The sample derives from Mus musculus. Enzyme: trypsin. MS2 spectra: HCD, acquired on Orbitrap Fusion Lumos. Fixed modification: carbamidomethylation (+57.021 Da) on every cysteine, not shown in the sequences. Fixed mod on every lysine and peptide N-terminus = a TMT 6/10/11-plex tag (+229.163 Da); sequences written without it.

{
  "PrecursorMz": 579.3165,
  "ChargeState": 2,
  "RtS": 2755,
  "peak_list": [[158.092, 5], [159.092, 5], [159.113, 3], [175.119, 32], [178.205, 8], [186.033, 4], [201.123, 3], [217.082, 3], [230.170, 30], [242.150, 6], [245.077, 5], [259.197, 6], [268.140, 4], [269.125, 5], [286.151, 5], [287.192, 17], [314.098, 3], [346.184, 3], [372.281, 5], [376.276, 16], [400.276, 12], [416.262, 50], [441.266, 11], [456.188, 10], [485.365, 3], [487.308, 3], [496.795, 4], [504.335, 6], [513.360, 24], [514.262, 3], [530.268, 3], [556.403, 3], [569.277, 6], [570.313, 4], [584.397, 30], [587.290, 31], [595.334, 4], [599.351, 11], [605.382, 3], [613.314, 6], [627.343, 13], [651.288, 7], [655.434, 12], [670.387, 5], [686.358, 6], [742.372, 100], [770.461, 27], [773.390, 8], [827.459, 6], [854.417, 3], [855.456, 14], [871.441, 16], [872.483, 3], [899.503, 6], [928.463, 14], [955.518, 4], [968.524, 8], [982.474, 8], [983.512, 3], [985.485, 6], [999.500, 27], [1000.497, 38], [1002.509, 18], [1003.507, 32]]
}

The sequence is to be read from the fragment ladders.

Charge 2+ and m/z 579.3165 put the neutral mass of the precursor at 1156.618 Da.

y fragments, read from the C-terminus, starting with one water and one proton (19.018):
y1 175.119: +156.101 = R
y3 416.262: +241.143 = a gap that may be L/I + Q (this step gives no order)
y? 871.441: +455.179 = a gap of unknown composition
Last y ion to whole peptide (MH+): 286.18 = G with the terminal +229.16

In the b series, reading runs from the N-terminus and begins at a proton (1.007):
b1 287.192: +286.185 = G with the terminal +229.16
b3 441.266: +154.074 = a gap that may be G + P (this step gives no order)
b4 627.343: +186.077 = W
b5 742.372: +115.029 = D
b6 855.456: +113.084 = L/I
b7 983.512: +128.056 = Q
What remains between the final b ion and the whole peptide (MH+, less water)? 156.10 = R

What the steps support is G[154.074]WDLQR; they leave the rest open. Mass does not tell L from I, so L stands for either.

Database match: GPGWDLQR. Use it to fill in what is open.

- PG: calculated 154.074, observed 154.074
Total: 1156.619 Da calculated, 1156.618 Da from the precursor.

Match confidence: 99%
Assigned peaks:
158.09  y(1)-17
159.09  Imm-W
175.12  y(1)
230.17  intact tag
259.20  a(1)
286.15  y(2)-17
287.19  b(1)
416.26  y(3)
441.27  b(3)
456.19  int(PGWD)
514.26  y(4)-17
570.31  prec-18(2+)
599.35  a(4)
627.34  b(4)
742.37  b(5)
827.46  a(6)
854.42  y(7)-17
855.46  b(6)
871.44  y(7)
955.52  a(7)
983.51  b(7)
Likely also present: GILAADESVGTM(ox)GNR, 3+, precursor 579.30. Ions: y(3) 346.18, b(2) 400.28, b(3) 513.36, b(4) 584.40, y(6) 651.29, b(5) 655.43, b(6) 770.46, b(7) 899.50